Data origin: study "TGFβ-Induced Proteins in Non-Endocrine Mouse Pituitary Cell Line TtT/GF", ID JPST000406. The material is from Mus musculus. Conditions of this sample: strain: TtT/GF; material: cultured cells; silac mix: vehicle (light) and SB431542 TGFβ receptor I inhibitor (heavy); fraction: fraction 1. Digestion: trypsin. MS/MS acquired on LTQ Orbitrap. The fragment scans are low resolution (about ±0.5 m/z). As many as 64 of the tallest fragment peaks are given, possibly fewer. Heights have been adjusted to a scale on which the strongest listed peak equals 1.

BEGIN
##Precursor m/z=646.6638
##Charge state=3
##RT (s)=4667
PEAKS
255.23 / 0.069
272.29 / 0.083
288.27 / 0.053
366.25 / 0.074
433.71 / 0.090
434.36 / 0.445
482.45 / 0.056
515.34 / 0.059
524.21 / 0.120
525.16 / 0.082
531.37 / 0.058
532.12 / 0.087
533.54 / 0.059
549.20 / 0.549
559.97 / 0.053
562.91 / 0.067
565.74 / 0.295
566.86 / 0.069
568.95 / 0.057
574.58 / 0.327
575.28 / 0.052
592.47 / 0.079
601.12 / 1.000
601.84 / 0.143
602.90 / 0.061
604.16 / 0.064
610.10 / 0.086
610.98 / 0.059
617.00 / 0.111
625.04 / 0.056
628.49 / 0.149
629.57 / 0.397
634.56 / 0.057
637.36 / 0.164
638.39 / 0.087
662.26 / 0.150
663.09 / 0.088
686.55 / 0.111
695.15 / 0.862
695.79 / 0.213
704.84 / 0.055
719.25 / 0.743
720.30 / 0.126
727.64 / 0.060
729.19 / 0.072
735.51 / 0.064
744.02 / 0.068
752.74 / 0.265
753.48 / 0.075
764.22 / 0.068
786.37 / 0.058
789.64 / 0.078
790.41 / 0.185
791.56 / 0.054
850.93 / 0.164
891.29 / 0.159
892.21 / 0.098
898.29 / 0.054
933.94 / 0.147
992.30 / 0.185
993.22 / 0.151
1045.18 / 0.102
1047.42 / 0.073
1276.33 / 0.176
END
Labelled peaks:
434.36  y4
549.20  y5 +D
662.26  y6 +L
719.25  y7 +G
790.41  y8 +A
891.29  y9 +T
933.94  y18^2
1047.42  b10
524.21  b10^2
574.58  b11^2 +T
610.10  b12^2 +A
1276.33  b13 +G
695.15  b14^2 +L
752.74  b15^2 +D
850.93  b17^2 +PV
532.12  y5-NH3
515.34  b10-H2O^2
565.74  b11-H2O^2
601.12  b12-H2O^2
629.57  b13-H2O^2
720.30  y7 iso1
791.56  y8 iso1
892.21  y9 iso1
Ranking:
#1 AC[Carbamidomethyl]GDSTLTQITAGLDPVGR[Label:13C(6)]	99%
PTMs: carbamidomethylation on C2 and a heavy SILAC label on R19; Mass error: +3.9 ppm; Share of listed intensity explained: 66%; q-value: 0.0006; From protein: Guanine nucleotide-binding protein G(I)/G(S)/G(T) subunit beta-2 (Gnb2, P62880); Species: Mus musculus; Observed mass: 1936.970 Da; Stretches of unproven order: C2-I10, P16-V17, G18-R19